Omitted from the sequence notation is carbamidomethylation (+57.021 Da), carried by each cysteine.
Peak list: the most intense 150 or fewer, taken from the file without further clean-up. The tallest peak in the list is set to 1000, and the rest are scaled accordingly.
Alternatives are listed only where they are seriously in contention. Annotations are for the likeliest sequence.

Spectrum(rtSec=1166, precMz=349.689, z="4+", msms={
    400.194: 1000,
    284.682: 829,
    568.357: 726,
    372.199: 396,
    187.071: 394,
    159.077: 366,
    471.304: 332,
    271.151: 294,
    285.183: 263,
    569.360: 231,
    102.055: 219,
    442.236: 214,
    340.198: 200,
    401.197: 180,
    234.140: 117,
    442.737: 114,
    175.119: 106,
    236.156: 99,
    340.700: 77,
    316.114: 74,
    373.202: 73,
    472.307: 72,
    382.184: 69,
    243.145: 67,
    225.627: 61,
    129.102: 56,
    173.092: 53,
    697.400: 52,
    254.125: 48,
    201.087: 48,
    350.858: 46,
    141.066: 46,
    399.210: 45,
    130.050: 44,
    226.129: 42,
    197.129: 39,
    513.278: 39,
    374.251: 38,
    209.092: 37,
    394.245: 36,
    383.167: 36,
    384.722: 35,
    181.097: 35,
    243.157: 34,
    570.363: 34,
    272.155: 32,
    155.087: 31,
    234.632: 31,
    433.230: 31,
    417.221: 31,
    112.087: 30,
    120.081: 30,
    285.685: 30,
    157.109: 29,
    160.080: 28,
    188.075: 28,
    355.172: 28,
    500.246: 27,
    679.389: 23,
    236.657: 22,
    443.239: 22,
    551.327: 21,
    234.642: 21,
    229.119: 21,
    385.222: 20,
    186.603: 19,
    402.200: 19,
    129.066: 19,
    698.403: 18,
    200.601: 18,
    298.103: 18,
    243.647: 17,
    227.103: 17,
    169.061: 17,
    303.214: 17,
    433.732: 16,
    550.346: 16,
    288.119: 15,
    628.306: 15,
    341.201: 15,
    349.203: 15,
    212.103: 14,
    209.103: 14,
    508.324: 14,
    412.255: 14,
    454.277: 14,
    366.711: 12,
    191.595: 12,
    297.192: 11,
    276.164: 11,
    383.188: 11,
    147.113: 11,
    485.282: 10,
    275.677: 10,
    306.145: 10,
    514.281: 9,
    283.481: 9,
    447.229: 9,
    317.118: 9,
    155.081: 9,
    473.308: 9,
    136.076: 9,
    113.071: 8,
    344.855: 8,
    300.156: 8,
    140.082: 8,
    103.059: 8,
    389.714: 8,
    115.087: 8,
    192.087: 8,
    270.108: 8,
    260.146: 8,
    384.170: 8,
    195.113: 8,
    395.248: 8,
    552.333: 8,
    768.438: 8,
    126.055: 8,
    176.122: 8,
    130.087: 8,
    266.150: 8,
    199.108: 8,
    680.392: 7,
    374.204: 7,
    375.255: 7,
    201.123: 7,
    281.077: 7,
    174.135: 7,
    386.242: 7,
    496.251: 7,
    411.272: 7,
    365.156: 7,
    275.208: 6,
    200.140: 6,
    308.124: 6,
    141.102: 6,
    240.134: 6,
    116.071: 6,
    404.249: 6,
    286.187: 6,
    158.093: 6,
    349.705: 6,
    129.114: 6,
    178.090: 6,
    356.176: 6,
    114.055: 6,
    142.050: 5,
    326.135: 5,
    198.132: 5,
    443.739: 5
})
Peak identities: b3 400.194, y5^2+ 284.682, y5 568.357, a3 372.199, internal DA 187.071, internal DA-CO 159.077, y4 471.304, b2 271.151, y5^2+ 13C 285.183, y5 13C 569.360, E immonium 102.055, y8^2+ 442.236, y6-H2O^2+ 340.198, b3 13C 401.197, y8^2+ 13C 442.737, y1 175.119, y4^2+ 236.156, y6-H2O^2+ 13C 340.700, internal DAE 316.114, a3 13C 373.202, y4 13C 472.307, b3-H2O 382.184, internal AE-CO 173.092, y6 697.400, b2-NH3 254.125, internal AE 201.087, b4 513.278, y3 374.251, internal EP-H2O 209.092, internal PPAK 394.245, b3-NH3 383.167, y7^2+ 384.722, a2 243.157, y5 13C2 570.363, b2 13C 272.155, y8-H2O^2+ 433.230, R-NH3 immonium 112.087, y5^2+ 13C2 285.685, y1-H2O 157.109, internal DA-CO 13C 160.080, internal DA 13C 188.075, y6-H2O 679.389, y4^2+ 13C 236.657, y8^2+ 13C2 443.239, y5-NH3 551.327, internal ID 229.119, y7^2+ 13C 385.222, b3 13C2 402.200, y6 13C 698.403, b3^2+ 200.601, internal DAE-H2O 298.103, internal EP 227.103, y2 303.214, y8-H2O^2+ 13C 433.732, b5 628.306, y6-H2O^2+ 13C2 341.201, y4-NH3 454.277, b3-H2O^2+ 191.595, internal PAK 297.192, b3-H2O 13C 383.188, a4 485.282, b5-NH3^2+ 306.145, b4 13C 514.281, internal DAE 13C 317.118, y4 13C2 473.308, internal IDA 300.156, E immonium 13C 103.059, b3-NH3^2+ 192.087, b3-NH3 13C 384.170, internal PP 195.113, internal PPAK 13C 395.248, y5-NH3 13C 552.333, y7 768.438, y1 13C 176.122, internal PPA 266.150, internal EP-CO 199.108, y6-H2O 13C 680.392, a3 13C2 374.204, y3 13C 375.255, internal ID-CO 201.123, b4-NH3 496.251, internal AK 200.140, y5^2+ 13C3 286.187, y1-NH3 158.093, a1 129.114, y8^2+ 13C3 443.739
Plausible peptides: {"RNEIDAEPPAKR": "99%"}
Modified residues: none
Explained intensity: 86%
From protein: Ribosome biogenesis protein BRX1 homolog (BRIX1, Q8TDN6)
Protein positions: 21-32
Precursor neutral mass: 1394.727 Da

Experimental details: The sample originates from Homo sapiens. Experimental condition: strain: K562; material: nuclear fraction; extract: total protein; method: nanoLC-MS/MS Q Exactive Plus, data-dependent. Proteins were cut into peptides with trypsin. The technique used to fragment the peptides was HCD.